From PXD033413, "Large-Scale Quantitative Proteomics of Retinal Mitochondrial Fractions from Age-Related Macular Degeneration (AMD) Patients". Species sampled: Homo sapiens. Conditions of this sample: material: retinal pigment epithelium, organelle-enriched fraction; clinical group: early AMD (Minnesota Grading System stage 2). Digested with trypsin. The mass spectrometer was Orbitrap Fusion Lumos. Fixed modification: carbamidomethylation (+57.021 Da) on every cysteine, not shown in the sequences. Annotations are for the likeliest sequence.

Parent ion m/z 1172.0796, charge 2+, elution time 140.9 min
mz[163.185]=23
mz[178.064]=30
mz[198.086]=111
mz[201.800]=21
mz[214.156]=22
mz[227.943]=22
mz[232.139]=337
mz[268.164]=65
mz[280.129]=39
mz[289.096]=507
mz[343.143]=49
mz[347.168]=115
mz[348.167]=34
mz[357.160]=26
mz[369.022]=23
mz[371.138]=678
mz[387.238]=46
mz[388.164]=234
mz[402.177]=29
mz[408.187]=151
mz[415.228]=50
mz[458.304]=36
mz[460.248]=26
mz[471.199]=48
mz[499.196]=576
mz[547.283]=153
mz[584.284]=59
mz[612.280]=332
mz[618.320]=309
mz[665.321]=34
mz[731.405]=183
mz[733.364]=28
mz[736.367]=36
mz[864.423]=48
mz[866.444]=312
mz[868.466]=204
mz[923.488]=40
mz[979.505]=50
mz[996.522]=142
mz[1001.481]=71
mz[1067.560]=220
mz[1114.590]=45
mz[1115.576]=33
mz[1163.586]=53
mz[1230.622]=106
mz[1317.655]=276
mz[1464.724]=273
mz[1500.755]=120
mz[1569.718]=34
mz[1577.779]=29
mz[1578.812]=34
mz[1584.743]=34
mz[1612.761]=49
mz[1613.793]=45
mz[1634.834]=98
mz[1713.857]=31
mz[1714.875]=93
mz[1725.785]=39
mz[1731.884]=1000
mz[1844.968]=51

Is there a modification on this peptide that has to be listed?
Yes, it has cyclisation to pyroglutamate on the N-terminus.

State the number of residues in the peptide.
21 residues long.

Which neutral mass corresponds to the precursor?
Multiplying (m/z − 1.00728) by 2 gives a neutral mass of 2342.145 Da.

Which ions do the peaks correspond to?
1731.884 -> y16, 371.138 -> b3, 499.196 -> b4, 289.096 -> CQ internal, 232.139 -> y2, 612.280 -> b5, 866.444 -> y16^2, 618.320 -> y6, 1317.655 -> y12, 1464.724 -> y13, 388.164 -> VCQ internal, 1067.560 -> y10, 868.466 -> y8, 731.405 -> y7, 547.283 -> y5, 996.522 -> y9, 347.168 -> y3, 1230.622 -> y11, 1634.834 -> y15, 268.164 -> LPG internal, 584.284 -> a5, 1844.968 -> y17, 1612.761 -> b14, 343.143 -> a3, 471.199 -> a4, 1713.857 -> y16-H2O, 460.248 -> y4

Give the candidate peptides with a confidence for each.
1. (pyro)-QVCQLPGLFSYAQHIASIDGR (0.99)

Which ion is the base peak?
The ion y16 accounts for m/z 1731.884: the last 16 residues (PGLFSYAQHIASIDGR), charge 1+.